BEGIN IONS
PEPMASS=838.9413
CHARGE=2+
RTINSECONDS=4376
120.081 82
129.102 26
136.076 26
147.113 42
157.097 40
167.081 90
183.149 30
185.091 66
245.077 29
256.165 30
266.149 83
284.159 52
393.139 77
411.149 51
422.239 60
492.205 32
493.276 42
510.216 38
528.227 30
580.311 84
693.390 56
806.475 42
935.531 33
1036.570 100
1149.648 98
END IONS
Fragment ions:
147.11,y1
422.24,y3
493.28,y4
580.31,y5
693.39,y6
806.48,y7
1036.57,y9
1149.65,y10
245.08,b2
528.23,b5
129.10,y1-H2O
411.15,b4-H2O
510.22,b5-H2O
157.10,internal PS-CO
167.08,internal PS-H2O
185.09,internal PS
266.15,internal PSV-H2O
284.16,internal PSV
120.08,imm. F
Candidate: EDPSVITEILSAFQK [0.99]
Formula: C75H121N17O26 | Monoisotopic mass: 1675.8669 Da | Share of listed intensity explained: 83% | Backbone bonds with an ion: 9 of 14 | Source protein: Acetyl-coenzyme A synthetase 2-like, mitochondrial (Acss1, Q99NB1) | Order taken from the database: E1-D2, P3-V5, T7-E8, F13-Q14

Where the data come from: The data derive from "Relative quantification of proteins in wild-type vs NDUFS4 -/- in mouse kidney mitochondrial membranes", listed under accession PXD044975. organism=Mus musculus. The sample was digested using trypsin. Instrument used: Q Exactive HF. Fragmentation used: HCD.